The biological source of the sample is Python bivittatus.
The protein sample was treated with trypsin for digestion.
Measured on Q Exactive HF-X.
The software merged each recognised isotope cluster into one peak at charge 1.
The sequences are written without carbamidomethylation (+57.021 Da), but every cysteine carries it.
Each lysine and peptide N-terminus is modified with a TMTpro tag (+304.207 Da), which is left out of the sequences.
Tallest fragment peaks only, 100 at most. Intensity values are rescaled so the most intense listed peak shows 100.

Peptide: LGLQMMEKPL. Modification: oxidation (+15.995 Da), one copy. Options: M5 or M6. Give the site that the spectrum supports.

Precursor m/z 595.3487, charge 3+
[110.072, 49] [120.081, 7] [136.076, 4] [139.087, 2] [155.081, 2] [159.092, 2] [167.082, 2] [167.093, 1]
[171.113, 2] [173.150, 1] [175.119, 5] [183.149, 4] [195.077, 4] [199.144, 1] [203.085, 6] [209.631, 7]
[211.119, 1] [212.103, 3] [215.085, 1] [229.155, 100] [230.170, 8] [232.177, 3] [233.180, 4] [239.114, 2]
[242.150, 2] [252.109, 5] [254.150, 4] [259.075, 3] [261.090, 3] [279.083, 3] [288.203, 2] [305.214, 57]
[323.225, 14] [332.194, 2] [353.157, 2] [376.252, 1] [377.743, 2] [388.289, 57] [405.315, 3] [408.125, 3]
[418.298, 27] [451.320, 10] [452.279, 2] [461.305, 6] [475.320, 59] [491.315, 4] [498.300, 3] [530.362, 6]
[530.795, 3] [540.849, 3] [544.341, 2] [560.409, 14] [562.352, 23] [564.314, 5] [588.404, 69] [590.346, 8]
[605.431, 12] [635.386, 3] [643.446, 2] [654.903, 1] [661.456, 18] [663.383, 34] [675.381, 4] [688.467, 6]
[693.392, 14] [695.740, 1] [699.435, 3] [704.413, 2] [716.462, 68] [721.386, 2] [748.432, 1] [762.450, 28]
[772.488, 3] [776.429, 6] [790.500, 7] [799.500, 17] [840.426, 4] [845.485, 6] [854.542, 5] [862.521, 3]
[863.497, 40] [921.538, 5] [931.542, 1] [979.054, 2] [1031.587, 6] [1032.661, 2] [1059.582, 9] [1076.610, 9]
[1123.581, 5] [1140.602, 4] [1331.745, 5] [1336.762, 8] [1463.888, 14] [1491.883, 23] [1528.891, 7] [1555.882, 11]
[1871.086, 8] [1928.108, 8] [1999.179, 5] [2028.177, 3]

The residue carrying it is M5: LGLQM(ox)MEKPL. The site that agrees with b(5) at 863.497 and y(5) at 921.538 is M5 and not M6.

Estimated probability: 99%
Labelled peaks: 229.155 y(2), 588.404 b(3), 716.462 b(4), 475.320 b(2), 305.214 tag ion, 863.497 b(5), 418.298 b(1), 1491.883 b(8)-CH4SO, 562.352 internal EK, 661.456 y(3), 799.500 b(5)-CH4SO, 560.409 a(3), 693.392 internal MEK, 1555.882 b(8), 1059.582 b(7)-CH4SO, 790.500 y(4), 845.485 b(5)-H2O, 688.467 a(4), 530.362 internal KP, 921.538 y(5), 1123.581 b(7), 675.381 internal MEK-H2O, 840.426 internal M(ox)MEK, 279.083 internal M(ox)M, 772.488 y(4)-H2O, 408.125 internal M(ox)ME, 261.090 internal ME, 699.435 b(4)-NH3, 242.150 internal LQ, 643.446 y(3)-H2O, 171.113 internal GL, 544.341 internal EK-H2O